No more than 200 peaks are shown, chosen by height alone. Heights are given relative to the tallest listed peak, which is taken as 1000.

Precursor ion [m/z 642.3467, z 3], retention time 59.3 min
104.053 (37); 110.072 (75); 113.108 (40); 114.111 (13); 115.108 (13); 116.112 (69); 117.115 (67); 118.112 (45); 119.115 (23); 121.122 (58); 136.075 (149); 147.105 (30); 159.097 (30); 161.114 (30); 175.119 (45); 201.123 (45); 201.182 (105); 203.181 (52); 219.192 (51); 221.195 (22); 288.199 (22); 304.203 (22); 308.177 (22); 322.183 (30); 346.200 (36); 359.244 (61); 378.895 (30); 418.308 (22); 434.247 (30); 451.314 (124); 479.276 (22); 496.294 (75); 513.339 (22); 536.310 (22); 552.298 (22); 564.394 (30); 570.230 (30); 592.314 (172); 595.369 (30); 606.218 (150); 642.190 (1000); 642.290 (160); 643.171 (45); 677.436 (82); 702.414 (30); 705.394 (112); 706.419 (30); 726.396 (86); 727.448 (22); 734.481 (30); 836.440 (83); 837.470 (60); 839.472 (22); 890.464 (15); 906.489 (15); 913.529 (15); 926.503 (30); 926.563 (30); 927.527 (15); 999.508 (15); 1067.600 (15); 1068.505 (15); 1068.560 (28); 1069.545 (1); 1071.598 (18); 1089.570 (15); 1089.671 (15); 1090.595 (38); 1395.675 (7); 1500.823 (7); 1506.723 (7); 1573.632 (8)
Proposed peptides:
1. [+304.2054]-ETGLMYSIMVHALR - near certain, 99%
Modifications: an iTRAQ 8-plex tag on the N-terminus; Elemental formula: C78[13C]7H141N22[15N]O23S2; Calculated monoisotopic mass: 1924.0217 Da; Mass error: -1.8 ppm; Bonds covered: 12 of 13; Protein: DNA-dependent protein kinase catalytic subunit (PRKDC, P78527); Organism: Homo sapiens; Precursor neutral mass: 1924.018 Da
Fragment annotation: 104.053 is M immonium | 110.072 is H immonium | 113.108 is reporter | 114.111 is reporter | 115.108 is reporter | 116.112 is reporter | 117.115 is reporter | 118.112 is reporter | 119.115 is reporter | 121.122 is reporter | 136.075 is Y immonium | 175.119 is y1 | 201.123 is internal SI | 288.199 is y2 | 322.183 is internal HAL | 359.244 is y3 | 434.247 is b1 | 479.276 is y4-NH3 | 496.294 is y4 | 592.314 is b3 | 595.369 is y5 | 705.394 is b4 | 726.396 is y6 | 836.440 is b5 | 839.472 is y7 | 926.503 is y8 | 999.508 is b6 | 1068.505 is b7-H2O | 1089.570 is y9

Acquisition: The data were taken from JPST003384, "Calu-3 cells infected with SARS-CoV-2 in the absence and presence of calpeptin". Source organism: Homo sapiens. The sample: strain: Calu-3; material: cells. Digest: trypsin. Instrument of acquisition: TripleTOF 5600.